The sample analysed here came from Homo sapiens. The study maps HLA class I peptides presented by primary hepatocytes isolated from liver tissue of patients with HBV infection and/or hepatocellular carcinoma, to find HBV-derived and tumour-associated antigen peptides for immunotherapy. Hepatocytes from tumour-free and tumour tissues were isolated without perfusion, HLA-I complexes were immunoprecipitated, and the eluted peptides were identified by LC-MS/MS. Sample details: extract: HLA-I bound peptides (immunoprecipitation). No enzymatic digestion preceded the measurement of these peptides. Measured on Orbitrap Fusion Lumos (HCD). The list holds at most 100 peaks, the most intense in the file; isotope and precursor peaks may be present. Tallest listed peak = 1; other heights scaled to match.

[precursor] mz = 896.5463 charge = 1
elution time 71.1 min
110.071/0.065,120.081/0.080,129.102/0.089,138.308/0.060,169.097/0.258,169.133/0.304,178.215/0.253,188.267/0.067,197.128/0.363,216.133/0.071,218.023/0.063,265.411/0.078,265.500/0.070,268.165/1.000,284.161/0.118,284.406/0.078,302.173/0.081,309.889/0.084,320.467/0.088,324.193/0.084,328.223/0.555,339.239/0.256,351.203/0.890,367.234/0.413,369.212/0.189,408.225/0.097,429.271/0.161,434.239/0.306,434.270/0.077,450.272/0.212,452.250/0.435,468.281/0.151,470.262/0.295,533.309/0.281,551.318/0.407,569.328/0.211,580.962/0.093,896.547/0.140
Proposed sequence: VPAVTTPVL, confident, 99%
PTMs: none
Elemental formula: C42H73N9O12
Precursor mass error: +1.3 ppm
Source protein: Protein SON (SON, P18583)
Residues the ladder does not order: V1-P2, P7-L9
Interpreted peaks: 169.097 [int(PA)] | 169.133 [a2] | 197.128 [b2] | 268.165 [b3] | 284.161 [int(VTT-18)] | 302.173 [int(VTT)] | 328.223 [y3] | 339.239 [a4] | 367.234 [b4] | 369.212 [int(PAVT)] | 429.271 [y4] | 450.272 [b5-18] | 468.281 [b5] | 470.262 [int(PAVTT)] | 551.318 [b6-18] | 569.328 [b6] | 896.547 [precursor]